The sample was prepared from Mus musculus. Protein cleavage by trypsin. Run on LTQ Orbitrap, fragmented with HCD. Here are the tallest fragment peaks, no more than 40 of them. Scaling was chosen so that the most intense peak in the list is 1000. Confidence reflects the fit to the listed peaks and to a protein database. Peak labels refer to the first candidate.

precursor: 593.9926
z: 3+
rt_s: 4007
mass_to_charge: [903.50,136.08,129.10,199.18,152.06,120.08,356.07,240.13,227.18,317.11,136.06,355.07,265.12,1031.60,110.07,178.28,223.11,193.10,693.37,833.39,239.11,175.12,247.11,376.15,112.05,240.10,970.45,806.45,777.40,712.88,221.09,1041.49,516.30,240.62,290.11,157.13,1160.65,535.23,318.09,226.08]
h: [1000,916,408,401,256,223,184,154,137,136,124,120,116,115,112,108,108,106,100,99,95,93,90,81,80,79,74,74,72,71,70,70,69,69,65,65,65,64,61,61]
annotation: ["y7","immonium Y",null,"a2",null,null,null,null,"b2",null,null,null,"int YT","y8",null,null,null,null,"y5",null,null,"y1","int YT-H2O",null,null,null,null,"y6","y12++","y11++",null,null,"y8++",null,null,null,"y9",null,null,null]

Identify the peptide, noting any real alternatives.
- LLEYTEKPLYQNLR, probability 0.99

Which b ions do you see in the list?
b2.

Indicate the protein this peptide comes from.
Serine/threonine-protein kinase VRK1 (Vrk1, Q80X41), residues 308 to 321.

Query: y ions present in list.
y1, y5, y6, y7, y8, y9, y11 and y12.

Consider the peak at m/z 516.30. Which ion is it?
The m/z 516.30 peak is y8++, meaning the last 8 residues (KPLYQNLR), charge 2+.